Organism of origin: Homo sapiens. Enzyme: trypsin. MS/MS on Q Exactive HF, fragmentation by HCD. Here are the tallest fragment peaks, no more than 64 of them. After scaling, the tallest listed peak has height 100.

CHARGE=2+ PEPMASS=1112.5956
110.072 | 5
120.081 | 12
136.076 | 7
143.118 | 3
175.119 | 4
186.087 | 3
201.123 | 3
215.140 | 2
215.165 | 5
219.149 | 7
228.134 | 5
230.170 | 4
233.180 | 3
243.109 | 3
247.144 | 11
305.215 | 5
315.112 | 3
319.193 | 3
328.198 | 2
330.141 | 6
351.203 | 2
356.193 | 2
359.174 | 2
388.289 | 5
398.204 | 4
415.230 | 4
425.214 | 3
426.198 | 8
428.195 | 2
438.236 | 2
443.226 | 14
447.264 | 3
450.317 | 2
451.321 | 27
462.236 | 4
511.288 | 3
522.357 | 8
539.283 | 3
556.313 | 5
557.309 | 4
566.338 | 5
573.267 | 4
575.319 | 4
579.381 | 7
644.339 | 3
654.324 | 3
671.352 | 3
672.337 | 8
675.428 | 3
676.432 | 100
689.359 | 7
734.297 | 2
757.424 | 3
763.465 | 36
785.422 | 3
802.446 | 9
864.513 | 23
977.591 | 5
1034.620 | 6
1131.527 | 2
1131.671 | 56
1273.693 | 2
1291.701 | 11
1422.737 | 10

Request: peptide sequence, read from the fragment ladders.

At charge 2+, a precursor m/z of 1112.5956 gives a neutral mass of 2223.177 Da.

The y ions, taken from the C-terminus, build up from water plus a proton (19.018):
y1 451.321: +432.303 = K(+304.21)
y2 522.357: +71.036 = A
y3 579.381: +57.024 = G
y4 676.432: +97.051 = P
y5 763.465: +87.033 = S
y6 864.513: +101.048 = T
y7 977.591: +113.078 = L/I
y8 1034.620: +57.029 = G
y9 1131.671: +97.051 = P
y10 1291.701: +160.030 = C(+57.02)
y11 1422.737: +131.036 = M
Whole peptide (MH+) minus the last y ion: 801.45 = a stretch that the mass alone does not identify

b series, reading in from the N-terminus, initial value a proton (1.007):
b2 247.144: +246.137 = maybe F + V; order not shown
b4 447.264: +200.120 = maybe L/I + S, or T + V; order not shown
b 575.319: +128.055 = maybe Q, or A + G; order not shown
b 689.359: +114.040 = N
b 802.446: +113.087 = L/I

Sequence with mass gaps: <246.137><200.120><128.055>NLMC[+57.0215]PGLTSPGAK[+304.2071]. Mass does not tell L from I, so L stands for either.

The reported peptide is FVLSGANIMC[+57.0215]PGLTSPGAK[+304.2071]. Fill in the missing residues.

The gap of 246.137 is FV, calculated 246.137.
The gap of 200.120 is LS, calculated 200.116.
The gap of 128.055 is GA, calculated 128.059.
The whole peptide comes to 2223.172 Da, against 2223.177 measured.

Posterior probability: 99%
Peak identities:
120.08 → imm(F)
186.09 → int(AN)
201.12 → int(LS)
215.14 → int(LT)
219.15 → a2
228.13 → int(NI)
243.11 → int(GAN)
247.14 → b2
305.22 → whole tag
315.11 → int(C[+57.0215]PG)
330.14 → int(SGAN)
356.19 → int(GANI)
359.17 → int(NIM)
428.20 → int(C[+57.0215]PGL)
447.26 → b4
451.32 → y1
522.36 → y2
557.31 → b6-H2O
566.34 → y9^2
575.32 → b6
579.38 → y3
671.35 → b7-H2O
672.34 → b7-NH3
676.43 → y4
689.36 → b7
763.47 → y5
785.42 → b8-NH3
802.45 → b8
864.51 → y6
977.59 → y7
1034.62 → y8
1131.67 → y9
1273.69 → y10-H2O
1291.70 → y10
1422.74 → y11